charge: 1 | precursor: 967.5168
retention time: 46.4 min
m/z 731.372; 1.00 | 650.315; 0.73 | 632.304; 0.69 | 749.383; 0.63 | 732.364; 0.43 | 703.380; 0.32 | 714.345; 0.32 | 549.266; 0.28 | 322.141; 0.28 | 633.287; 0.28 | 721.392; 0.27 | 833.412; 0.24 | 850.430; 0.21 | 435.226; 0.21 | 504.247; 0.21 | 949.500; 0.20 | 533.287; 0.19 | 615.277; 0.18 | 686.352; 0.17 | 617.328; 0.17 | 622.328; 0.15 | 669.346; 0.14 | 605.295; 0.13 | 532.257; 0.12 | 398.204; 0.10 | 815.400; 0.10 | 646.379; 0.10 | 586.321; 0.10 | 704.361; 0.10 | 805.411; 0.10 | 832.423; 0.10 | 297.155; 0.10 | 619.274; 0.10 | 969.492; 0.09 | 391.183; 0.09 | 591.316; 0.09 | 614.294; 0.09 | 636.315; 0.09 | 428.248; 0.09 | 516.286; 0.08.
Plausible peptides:
1) TGYLNTVTV (very strong, 99%)
Modified residues: none
Theoretical neutral mass: 966.5022 Da
Intensity explained: 67%
Cleavages seen: 6 of 8
Protein match: Small ribosomal subunit protein RACK1 (RACK1, P63244)
Interpreted peaks:
ion	m/z
y5	533.287
y6 +L	646.379
b3 +TGY	322.141
b4 +L	435.226
b5 +N	549.266
b6 +T	650.315
b7 +V	749.383
b8 +T	850.430
b6-H2O	632.304
b6-NH3	633.287
b7-H2O	731.372
b7-NH3	732.364
b8-H2O	832.423
b8-NH3	833.412
a6	622.328
a7	721.392
parent-H2O	949.500
LNTV internal	428.248

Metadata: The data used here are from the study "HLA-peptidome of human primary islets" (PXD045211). The specimen is from Homo sapiens. Sample details: material: pancreatic islets; clinical group: non-diabetic donor; treatment: none (untreated); extract: HLA class I-bound peptides (W6/32 immunoprecipitation). Measurement was carried out with no protease digestion. MS used: timsTOF SCP.